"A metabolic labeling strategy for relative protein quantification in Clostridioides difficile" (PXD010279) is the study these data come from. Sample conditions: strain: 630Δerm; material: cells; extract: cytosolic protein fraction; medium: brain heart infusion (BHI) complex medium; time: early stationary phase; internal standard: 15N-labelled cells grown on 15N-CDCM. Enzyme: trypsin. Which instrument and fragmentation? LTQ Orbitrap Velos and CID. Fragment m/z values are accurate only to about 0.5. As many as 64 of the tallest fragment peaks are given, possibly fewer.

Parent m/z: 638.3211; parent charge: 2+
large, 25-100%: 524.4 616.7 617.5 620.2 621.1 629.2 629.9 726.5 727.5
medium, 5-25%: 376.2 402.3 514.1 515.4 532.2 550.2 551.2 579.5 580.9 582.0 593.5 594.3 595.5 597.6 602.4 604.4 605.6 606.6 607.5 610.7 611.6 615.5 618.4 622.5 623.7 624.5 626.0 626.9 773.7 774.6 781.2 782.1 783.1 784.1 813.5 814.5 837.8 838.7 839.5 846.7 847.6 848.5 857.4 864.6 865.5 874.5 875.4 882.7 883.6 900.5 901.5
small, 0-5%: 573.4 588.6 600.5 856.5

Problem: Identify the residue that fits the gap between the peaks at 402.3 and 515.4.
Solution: Here the gap is 113.1, a match for leucine or isoleucine (L/I) with its residue mass of 113.1.

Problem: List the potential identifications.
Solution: IDM(+15.99)SSPNINLR, probability 0.99

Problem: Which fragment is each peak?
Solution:
376.2  b3
402.3  y3
515.4  y4
524.4  y9^2+
532.2  b5-18
550.2  b5
551.2  b5 13C
582.0  y10^2+
629.2  prec-18^2+
726.5  y6
727.5  y6 13C
813.5  y7
814.5  y7 13C
856.5  b8-18
857.4  b8-17
874.5  b8
875.4  b8 13C
900.5  y8
901.5  y8 13C

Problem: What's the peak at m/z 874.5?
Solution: m/z: 874.5 | Ion: b8 | Description: the first 8 residues (IDMSSPNI), charge 1+

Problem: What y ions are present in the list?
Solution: y3, y4, y6, y7, y8, y9 and y10.

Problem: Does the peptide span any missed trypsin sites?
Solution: No, none.

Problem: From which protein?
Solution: Glutamine--tRNA ligase (glnS, Q188C8), residues 175 to 185.